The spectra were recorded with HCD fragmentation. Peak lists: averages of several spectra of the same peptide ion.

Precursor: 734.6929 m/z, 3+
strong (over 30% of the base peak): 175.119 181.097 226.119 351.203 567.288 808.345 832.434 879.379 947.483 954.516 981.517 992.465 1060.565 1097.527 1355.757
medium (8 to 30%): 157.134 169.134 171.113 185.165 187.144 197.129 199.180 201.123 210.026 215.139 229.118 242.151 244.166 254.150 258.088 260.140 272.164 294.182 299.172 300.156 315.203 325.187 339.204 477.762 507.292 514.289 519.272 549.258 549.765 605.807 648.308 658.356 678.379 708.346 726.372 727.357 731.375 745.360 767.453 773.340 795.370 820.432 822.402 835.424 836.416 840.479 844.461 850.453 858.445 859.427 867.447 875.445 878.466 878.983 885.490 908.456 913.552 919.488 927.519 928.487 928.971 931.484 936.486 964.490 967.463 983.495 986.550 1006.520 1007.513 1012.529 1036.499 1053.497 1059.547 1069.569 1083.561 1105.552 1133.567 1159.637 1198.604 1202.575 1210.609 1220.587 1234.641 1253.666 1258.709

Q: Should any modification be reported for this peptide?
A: Yes (carbamidomethylation on C14).

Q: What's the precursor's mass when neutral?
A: 2201.057 Da, where the mass equals 3 times (m/z − 1.00728).

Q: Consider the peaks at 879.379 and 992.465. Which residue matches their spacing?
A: The step is 113.086; leucine or isoleucine (L/I) has residue mass 113.084 and matches it.

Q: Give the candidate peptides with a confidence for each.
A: KEQGNESPLNIIAC[Carbamidomethyl]ENMVR - 99%

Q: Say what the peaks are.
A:
y1: 175.119
y4^2: 260.140
int(PLN): 325.187
y4: 519.272
b11^2: 605.807
y5: 648.308
b7: 773.340
y6: 808.345
y7: 879.379
y8: 992.465
b10: 1097.527
y9: 1105.552
y10-NH3: 1202.575
b11: 1210.609

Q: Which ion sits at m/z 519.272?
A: For m/z 519.272, the assignment is y4: the last 4 residues (NMVR), charge 1+.

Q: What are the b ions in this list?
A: b7, b10 and b11.

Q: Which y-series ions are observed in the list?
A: y1, y4, y5, y6, y7, y8 and y9.